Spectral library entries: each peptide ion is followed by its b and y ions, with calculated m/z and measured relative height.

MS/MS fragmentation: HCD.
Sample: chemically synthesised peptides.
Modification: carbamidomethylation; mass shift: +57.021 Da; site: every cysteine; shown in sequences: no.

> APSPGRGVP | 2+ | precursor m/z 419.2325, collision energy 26
116.071 400 y1
169.097 300 b2
215.139 40 y2
256.129 240 b3
291.672 250 y6 2+
335.188 100 y7 2+
361.701 110 b8 2+
383.714 999 y8 2+
485.283 50 y5
582.336 879 y6
669.368 929 y7
722.394 320 b8
766.421 90 y8

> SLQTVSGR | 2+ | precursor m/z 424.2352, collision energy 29
175.119 130 y1
201.123 340 b2
209.624 40 y4 2+
232.140 110 y2
319.172 490 y3
324.177 10 y6 2+
329.182 70 b3
418.241 360 y4
430.230 30 b4
519.289 999 y5
647.347 969 y6

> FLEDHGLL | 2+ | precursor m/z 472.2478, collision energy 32
132.102 260 y1
245.186 30 y2
261.160 300 b2
302.207 40 y3
321.648 70 b5 2+
350.158 100 b6 2+
398.714 20 y7 2+
439.266 450 y4
554.293 220 y5
642.288 40 b5
683.336 999 y6
699.310 340 b6
796.420 699 y7
812.394 140 b7

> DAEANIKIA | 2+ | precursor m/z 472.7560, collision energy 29
187.071 999 b2
203.139 300 y2
279.684 20 y5 2+
315.203 10 y6 2+
316.114 519 b3
331.234 569 y3
371.690 40 b7 2+
379.724 30 y7 2+
387.151 120 b4
415.243 20 y8 2+
444.318 150 y4
501.194 180 b5
558.361 320 y5
614.278 360 b6
629.398 639 y6
742.373 50 b7
758.441 470 y7
829.478 10 y8
855.457 100 b8

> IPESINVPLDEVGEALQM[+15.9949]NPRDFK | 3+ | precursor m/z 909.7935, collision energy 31
147.113 70 y1
211.144 150 b2
294.181 260 y2
340.187 90 b3
409.208 210 y3
427.219 190 b4
462.224 10 y7 2+
540.303 50 b5
565.309 10 y4
582.795 20 y9 2+
618.314 50 y10 2+
654.346 120 b6
662.362 150 y5
682.835 20 y11 2+
711.346 60 y12 2+
753.414 240 b7
760.880 50 y13 2+
776.405 90 y6
825.401 60 y14 2+
882.915 30 y15 2+
923.440 90 y7
939.457 30 y16 2+
963.551 20 b9
987.983 999 y17 2+
1037.517 130 y18 2+
1051.499 120 y8
1078.578 40 b10
1094.539 240 y19 2+
1151.081 70 y20 2+
1164.583 90 y9
1194.597 170 y21 2+
1207.620 70 b11
1217.600 30 b22 2+
1235.620 80 y10
1259.118 70 y22 2+
1306.689 10 b12
1307.645 40 y23 2+
1364.663 20 y11
1421.684 120 y12
1520.753 30 y13
1649.795 20 y14
1974.959 40 y17

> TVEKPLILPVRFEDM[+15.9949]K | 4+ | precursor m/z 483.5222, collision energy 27
147.113 20 y1
201.123 150 b2
294.148 210 y2
334.703 20 b6 2+
346.508 90 y8 3+
384.202 20 y9 3+
391.245 30 b7 2+
409.175 10 y3
447.787 10 b8 2+
470.731 20 y7 2+
491.943 100 y12 3+
519.258 999 y8 2+
534.641 60 y13 3+
575.800 300 y9 2+
577.655 170 y14 3+
610.678 130 y15 3+
632.342 100 y10 2+
668.398 140 b6
688.884 30 y11 2+
737.410 609 y12 2+
781.482 280 b7
801.458 10 y13 2+
894.566 20 b8
1037.508 40 y8

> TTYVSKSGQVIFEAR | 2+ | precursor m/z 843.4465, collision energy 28
175.119 100 y1
203.103 150 b2
246.156 250 y2
366.166 450 b3
375.199 50 y3
465.234 200 b4
522.267 150 y4
552.266 100 b5
567.817 150 y10 2+
611.333 250 y11 2+
635.351 150 y5
660.867 200 y12 2+
734.420 150 y6
742.399 300 y13 2+
767.393 150 b7
792.923 100 y14 2+
862.478 100 y7
919.500 400 y8
1006.532 999 y9
1134.627 300 y10
1221.659 849 y11
1320.727 150 y12
1483.790 50 y13

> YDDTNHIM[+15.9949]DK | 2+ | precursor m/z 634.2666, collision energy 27
147.113 170 y1
262.140 230 y2
279.098 340 b2
387.184 40 y6 2+
394.124 250 b3
409.175 360 y3
437.708 210 y7 2+
495.221 999 y8 2+
522.259 320 y4
552.735 669 y9 2+
561.214 30 b9 2+
609.215 60 b5
659.318 330 y5
746.274 250 b6
773.361 250 y6
859.358 240 b7
874.409 220 y7
989.436 360 y8
1006.393 140 b8
1104.463 230 y9
1121.420 170 b9